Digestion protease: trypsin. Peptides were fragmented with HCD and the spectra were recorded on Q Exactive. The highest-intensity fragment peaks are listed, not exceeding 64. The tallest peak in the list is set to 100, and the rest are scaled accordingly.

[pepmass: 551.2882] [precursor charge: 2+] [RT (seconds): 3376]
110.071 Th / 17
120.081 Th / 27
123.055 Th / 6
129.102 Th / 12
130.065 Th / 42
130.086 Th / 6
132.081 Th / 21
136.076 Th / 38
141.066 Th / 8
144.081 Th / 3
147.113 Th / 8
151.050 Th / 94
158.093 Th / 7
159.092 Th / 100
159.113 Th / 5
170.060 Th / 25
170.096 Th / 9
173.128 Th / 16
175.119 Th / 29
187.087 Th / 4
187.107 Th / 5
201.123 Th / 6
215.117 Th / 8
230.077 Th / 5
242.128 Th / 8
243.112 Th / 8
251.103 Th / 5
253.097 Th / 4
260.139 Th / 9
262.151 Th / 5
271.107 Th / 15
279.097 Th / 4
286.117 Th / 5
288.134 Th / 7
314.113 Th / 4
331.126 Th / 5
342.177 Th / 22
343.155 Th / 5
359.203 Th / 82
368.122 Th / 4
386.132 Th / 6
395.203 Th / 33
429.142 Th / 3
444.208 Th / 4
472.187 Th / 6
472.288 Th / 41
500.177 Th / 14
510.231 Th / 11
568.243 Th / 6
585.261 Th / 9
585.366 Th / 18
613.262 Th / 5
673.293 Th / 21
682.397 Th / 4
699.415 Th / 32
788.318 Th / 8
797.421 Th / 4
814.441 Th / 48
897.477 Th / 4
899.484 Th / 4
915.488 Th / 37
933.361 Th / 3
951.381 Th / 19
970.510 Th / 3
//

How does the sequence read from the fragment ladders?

In neutral form, the 2+ precursor at m/z 551.2882 has a mass of 1100.562 Da.

y ions: C-terminus first, starting mass water plus a proton (19.018):
y1 175.119: +156.101 = R
y2 262.151: +87.032 = S
y3 359.203: +97.052 = P
y4 472.288: +113.085 = L/I
y5 585.366: +113.078 = L/I
y6 699.415: +114.049 = N
y7 814.441: +115.026 = maybe D
y8 915.488: +101.047 = T
MH+ - last y ion: 186.08 = W

The steps fix WT(115.026 Da)NLLPSR, where a mass stands for residues that they leave open. Each L may be isoleucine.

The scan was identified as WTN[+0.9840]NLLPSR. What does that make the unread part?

N[+0.9840] accounts for the 115.026 gap (calc. 115.027).
Whole peptide: calculated 1100.561 Da, measured 1100.562.

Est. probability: 99%
Matched peaks: y(1)-NH3 158.09, immonium W 159.09, y(1) 175.12, internal N[+0.9840]N 230.08, a(2) 260.14, y(2) 262.15, b(2) 288.13, internal TN[+0.9840]N 331.13, y(3)-NH3 342.18, y(3) 359.20, b(3)-NH3 386.13, internal TN[+0.9840]NL 444.21, y(4) 472.29, b(4)-NH3 500.18, y(5) 585.37, b(5)-NH3 613.26, y(6) 699.42, y(7)-NH3 797.42, y(7) 814.44, y(8)-H2O 897.48, y(8) 915.49